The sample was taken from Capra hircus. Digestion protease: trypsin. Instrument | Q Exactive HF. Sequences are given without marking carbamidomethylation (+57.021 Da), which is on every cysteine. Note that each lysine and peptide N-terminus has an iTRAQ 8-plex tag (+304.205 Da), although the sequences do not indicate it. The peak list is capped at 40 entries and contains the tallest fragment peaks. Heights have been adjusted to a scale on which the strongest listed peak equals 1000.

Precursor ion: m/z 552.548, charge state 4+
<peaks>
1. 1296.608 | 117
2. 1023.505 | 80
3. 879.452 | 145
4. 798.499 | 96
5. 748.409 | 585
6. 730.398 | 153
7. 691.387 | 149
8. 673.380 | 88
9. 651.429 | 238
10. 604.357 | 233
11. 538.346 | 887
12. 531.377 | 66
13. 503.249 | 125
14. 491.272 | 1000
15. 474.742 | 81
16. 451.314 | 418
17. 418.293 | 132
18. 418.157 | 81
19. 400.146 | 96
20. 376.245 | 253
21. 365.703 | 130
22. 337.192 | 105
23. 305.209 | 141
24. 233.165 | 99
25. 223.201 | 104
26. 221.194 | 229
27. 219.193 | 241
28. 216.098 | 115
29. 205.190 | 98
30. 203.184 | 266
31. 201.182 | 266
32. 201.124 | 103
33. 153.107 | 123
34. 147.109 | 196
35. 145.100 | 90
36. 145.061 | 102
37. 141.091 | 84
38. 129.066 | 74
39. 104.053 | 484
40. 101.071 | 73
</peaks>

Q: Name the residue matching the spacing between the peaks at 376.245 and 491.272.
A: The spacing comes out at 115.027. That corresponds to aspartate (D), residue mass 115.027.

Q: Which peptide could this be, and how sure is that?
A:
  ADLSGMSGASDLFISK (0.99)

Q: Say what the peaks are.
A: int GA-CO (101.07); immonium M (104.05); int GA (129.07); int SG (145.06); int LS (201.12); int SGA (216.10); intact tag (305.21); b(1) (376.25); y(1) (451.31); b(2) (491.27); y(2) (538.35); b(3) (604.36); y(3) (651.43); b(4)-H2O (673.38); b(4) (691.39); b(5) (748.41); y(4) (798.50); b(6) (879.45); b(8) (1023.51); b(11) (1296.61)

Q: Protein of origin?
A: Serpin family B member 1 (SERPINB1, A0A452F548), residues 313 to 328; it is shared, with other genes numbering 1.